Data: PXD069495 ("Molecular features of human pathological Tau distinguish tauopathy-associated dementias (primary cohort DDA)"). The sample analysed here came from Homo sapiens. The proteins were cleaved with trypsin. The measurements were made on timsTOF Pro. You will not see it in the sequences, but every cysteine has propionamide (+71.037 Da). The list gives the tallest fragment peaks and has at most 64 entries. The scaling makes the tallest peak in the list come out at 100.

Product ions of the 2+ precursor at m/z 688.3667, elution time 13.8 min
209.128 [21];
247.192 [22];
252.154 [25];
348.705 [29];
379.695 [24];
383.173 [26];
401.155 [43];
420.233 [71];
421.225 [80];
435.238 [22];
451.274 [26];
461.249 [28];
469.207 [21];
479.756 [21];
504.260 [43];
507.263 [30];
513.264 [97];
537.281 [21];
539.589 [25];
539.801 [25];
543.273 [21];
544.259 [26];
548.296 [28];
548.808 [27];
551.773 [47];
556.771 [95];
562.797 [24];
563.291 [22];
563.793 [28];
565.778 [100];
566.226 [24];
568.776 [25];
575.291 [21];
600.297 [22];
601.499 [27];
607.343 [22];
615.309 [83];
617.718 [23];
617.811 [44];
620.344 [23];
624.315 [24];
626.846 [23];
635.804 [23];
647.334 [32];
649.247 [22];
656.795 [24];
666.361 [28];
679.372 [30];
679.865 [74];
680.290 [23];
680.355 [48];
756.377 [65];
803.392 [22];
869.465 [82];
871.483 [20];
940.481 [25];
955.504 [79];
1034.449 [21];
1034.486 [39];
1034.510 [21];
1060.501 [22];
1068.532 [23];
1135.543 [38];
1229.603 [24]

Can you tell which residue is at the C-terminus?
Residue: lysine (K).

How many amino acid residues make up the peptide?
11 residues in total.

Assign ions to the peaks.
420.233 = y(3), 421.225 = b(3), 435.238 = b(7)++, 507.263 = y(4), 556.771 = b(9)-H2O++, 565.778 = b(9)++, 615.309 = b(10)++, 620.344 = y(5), 756.377 = b(6), 869.465 = b(7), 955.504 = y(8), 1229.603 = b(10)

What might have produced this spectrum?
{"YTRPTHLSCVK": "99%"}

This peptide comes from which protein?
Microtubule-associated protein 2 (MAP2, P11137), residues 1493 to 1503.

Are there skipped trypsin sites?
Zero.

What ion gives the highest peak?
m/z 565.778 corresponds to b(9)++, i.e. the first 9 residues (YTRPTHLSC), charge 2+.

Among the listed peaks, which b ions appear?
b3, b6, b7, b9 and b10.